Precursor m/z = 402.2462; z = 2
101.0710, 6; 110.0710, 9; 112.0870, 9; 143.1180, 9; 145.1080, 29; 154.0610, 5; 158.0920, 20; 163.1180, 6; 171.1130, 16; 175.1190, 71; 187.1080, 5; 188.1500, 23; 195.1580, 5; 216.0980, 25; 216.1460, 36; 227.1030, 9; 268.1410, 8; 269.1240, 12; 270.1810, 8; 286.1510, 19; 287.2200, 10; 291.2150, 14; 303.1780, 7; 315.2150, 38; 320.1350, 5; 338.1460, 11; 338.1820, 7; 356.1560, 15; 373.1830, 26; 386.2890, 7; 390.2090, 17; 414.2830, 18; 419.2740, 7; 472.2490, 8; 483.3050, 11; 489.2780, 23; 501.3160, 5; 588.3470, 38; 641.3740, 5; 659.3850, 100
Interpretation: (+144.10)-AATLAGR
Probability: 0.55
Lower-ranked matches: something unlisted [0.45]
Precursor neutral mass: 802.478 Da
Marked peaks:
112.0870,imm R-17
145.1080,cleaved tag
158.0920,y1-17
175.1190,y1
188.1500,a1
216.1460,b1
286.1510,y3-17
303.1780,y3
483.3050,b4-18
501.3160,b4
588.3470,y6

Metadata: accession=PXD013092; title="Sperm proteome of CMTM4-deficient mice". The sample under study is from Mus musculus. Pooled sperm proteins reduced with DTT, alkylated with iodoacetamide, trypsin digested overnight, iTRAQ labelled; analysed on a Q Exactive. Digestion was done with trypsin. The measurements were made on Q Exactive.